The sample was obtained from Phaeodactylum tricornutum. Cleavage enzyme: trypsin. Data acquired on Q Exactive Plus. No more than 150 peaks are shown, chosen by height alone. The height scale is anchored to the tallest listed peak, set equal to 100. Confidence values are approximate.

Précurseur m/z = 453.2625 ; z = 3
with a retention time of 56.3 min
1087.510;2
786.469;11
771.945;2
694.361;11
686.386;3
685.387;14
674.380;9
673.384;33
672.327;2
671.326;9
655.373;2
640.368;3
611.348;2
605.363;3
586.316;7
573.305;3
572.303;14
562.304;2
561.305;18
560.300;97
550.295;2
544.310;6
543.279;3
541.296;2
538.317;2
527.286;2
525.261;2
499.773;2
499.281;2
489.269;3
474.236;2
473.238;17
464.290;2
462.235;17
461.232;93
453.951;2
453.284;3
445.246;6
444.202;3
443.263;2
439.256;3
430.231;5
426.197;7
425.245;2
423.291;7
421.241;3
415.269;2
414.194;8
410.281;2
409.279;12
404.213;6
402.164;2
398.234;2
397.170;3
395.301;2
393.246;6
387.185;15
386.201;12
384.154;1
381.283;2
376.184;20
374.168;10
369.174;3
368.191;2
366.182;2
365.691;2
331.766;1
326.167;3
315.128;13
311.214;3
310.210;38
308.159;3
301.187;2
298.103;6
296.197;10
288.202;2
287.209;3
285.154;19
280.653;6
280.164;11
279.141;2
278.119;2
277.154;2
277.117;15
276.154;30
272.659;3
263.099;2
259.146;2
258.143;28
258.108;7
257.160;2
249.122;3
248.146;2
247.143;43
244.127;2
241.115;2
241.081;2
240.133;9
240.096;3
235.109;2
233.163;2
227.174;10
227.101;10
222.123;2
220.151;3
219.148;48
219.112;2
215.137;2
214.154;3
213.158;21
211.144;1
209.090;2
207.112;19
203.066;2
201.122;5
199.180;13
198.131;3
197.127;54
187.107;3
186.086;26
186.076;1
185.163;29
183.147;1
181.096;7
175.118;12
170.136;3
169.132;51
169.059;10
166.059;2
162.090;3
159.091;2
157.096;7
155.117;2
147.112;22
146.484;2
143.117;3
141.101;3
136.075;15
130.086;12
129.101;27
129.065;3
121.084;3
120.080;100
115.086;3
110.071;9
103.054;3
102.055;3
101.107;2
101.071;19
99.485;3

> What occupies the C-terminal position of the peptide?
Lysine, symbol K.

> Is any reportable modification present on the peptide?
Modifications to report: none.

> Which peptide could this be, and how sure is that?
VFEPVLIVGQEK
Reliability: 99%
Other possibilities: none

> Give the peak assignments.
147.112 y1; 276.154 y2; 404.213 y3; 461.232 y4; 560.300 y5; 280.653 y5²⁺; 673.384 y6; 786.469 y7; 247.143 b2; 376.184 b3; 473.238 b4; 572.303 b5; 685.387 b6; 129.101 y1-H2O; 130.086 y1-NH3; 258.143 y2-H2O; 386.201 y3-H2O; 387.185 y3-NH3; 444.202 y4-NH3; 543.279 y5-NH3; 655.373 y6-H2O; 219.148 a2; 544.310 a5; 157.096 VG internal; 169.132 PV-CO internal; 185.163 VL-CO internal; 186.086 GQ internal; 197.127 PV internal; 199.180 LI-CO internal; 209.090 EP-H2O internal; 213.158 VL internal; 227.101 EP internal; 227.174 LI internal; 240.096 QE-H2O internal; 249.122 FE-CO internal; 258.108 QE internal; 277.117 FE internal; 285.154 VGQ internal; 308.159 EPV-H2O internal; 310.210 PVL internal; 315.128 GQE internal; 326.167 EPV internal; 374.168 FEP internal; 398.234 IVGQ internal; 414.194 VGQE internal; 423.291 PVLI internal; 101.071 immonium Q; 101.107 immonium K; 102.055 immonium E; 120.080 immonium F; 121.084 immonium F M+1; 170.136 PV-CO internal M+1; 198.131 PV internal M+1; 220.151 a2 M+1; 248.146 b2 M+1; 259.146 y2-H2O M+1; 277.154 y2 M+1; 278.119 FE internal M+1; 311.214 PVL internal M+1; 462.235 y4 M+1; 561.305 y5 M+1; 562.304 y5 M+2; 573.305 b5 M+1; 686.386 b6 M+1

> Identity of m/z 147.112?
The signal at m/z 147.112 is annotated y1: the last residue (K), charge 1+.